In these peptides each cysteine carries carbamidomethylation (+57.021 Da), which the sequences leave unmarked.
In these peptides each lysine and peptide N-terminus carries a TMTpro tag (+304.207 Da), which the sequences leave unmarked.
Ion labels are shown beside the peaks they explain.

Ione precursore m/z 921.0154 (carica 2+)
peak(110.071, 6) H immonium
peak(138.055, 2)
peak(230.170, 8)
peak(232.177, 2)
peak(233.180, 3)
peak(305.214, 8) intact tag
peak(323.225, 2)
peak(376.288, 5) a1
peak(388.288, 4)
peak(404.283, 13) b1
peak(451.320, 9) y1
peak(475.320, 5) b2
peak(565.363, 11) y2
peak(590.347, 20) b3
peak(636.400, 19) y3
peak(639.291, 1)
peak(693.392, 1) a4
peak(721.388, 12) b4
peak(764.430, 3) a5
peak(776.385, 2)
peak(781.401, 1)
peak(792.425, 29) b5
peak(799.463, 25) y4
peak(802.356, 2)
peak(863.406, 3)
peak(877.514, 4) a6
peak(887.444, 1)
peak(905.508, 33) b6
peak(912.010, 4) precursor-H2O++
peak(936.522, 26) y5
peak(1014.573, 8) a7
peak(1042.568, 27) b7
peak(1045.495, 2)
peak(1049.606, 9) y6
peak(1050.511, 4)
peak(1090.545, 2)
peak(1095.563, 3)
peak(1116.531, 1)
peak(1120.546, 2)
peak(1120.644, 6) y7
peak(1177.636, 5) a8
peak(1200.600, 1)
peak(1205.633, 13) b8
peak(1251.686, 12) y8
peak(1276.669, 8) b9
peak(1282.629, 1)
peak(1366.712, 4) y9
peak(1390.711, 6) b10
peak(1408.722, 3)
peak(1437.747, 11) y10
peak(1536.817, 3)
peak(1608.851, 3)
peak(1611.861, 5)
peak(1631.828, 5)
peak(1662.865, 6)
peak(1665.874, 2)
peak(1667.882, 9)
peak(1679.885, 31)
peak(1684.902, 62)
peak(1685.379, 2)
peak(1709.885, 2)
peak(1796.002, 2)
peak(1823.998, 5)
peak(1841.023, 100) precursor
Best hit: VADMALHYANK
Probability: 99%
Competing matches: n/a
Chemical formula: C70[13C]14H135N17[15N]4O22S; Theoretical neutral mass: 1840.0162 Da; Backbone bonds with an ion: 10 of 10; Organism: Rattus norvegicus

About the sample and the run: The sample was obtained from Rattus norvegicus. Sample details: material: hippocampus; time: young adult (8 weeks old at start); tmt mix: ethanol gavage and water gavage rats; fraction: 10. Proteolysis: trypsin. Data were collected on Q Exactive HF.